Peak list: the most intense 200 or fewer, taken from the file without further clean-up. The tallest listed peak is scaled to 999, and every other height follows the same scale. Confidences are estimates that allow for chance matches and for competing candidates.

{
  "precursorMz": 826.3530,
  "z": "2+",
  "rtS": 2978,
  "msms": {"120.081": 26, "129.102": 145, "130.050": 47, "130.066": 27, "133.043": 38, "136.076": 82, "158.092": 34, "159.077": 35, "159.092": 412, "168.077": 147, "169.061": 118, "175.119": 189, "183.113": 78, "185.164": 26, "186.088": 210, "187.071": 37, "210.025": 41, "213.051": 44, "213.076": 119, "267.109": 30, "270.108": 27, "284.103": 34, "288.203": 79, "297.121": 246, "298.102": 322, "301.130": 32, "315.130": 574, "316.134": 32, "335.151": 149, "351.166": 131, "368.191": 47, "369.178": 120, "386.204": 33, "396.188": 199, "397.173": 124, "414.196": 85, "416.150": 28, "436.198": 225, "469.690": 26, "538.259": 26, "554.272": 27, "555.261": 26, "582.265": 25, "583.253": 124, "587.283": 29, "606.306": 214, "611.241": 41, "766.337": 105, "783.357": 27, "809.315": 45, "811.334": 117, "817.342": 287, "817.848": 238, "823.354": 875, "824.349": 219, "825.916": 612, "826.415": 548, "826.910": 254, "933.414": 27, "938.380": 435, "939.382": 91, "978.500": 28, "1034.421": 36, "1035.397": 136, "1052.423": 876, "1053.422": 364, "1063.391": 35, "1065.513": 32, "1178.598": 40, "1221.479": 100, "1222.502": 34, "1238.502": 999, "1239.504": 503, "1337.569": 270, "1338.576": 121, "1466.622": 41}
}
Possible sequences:
1) QGEVWNDGC(+57.02)GLTC(+57.02)R, probability 99%
Modified residues: carbamidomethylation on C9 and carbamidomethylation on C13
Calculated monoisotopic mass: 1650.6879 Da
Precursor mass error: +2.2 ppm
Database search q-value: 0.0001
Protein match: Uncharacterized protein (DPMN_176532, A0A9D4E9N2)
Measured neutral mass: 1650.691 Da
Annotated peaks: [(175.119, "y1"), (335.151, "y2"), (436.198, "y3"), (606.306, "y5"), (766.337, "y6"), (823.354, "y7"), (938.380, "y8"), (469.690, "y8 2+"), (1052.423, "y9"), (1238.502, "y10"), (1337.569, "y11"), (1466.622, "y12"), (186.088, "b2"), (315.130, "b3"), (414.196, "b4"), (1034.421, "y9-H2O"), (1035.397, "y9-NH3"), (1221.479, "y10-NH3"), (611.241, "y10-NH3 2+"), (168.077, "b2-H2O"), (169.061, "b2-NH3"), (297.121, "b3-H2O"), (298.102, "b3-NH3"), (396.188, "b4-H2O"), (397.173, "b4-NH3"), (582.265, "b5-H2O"), (583.253, "b5-NH3"), (811.334, "b7-H2O"), (158.092, "a2"), (386.204, "a4"), (817.342, "precursor-H2O 2+"), (159.077, "internal-GE-CO"), (187.071, "internal-GE"), (301.130, "internal-WN"), (133.043, "imm C(cam)"), (159.092, "imm W"), (316.134, "b3 13C"), (817.848, "precursor-H2O 2+ 13C"), (939.382, "y8 13C"), (1053.422, "y9 13C"), (1239.504, "y10 13C"), (1338.576, "y11 13C")]

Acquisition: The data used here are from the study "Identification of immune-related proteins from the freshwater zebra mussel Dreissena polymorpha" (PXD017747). The sample material stems from Dreissena polymorpha. The protein sample was treated with trypsin for digestion. Acquisition instrument: Q Exactive HF.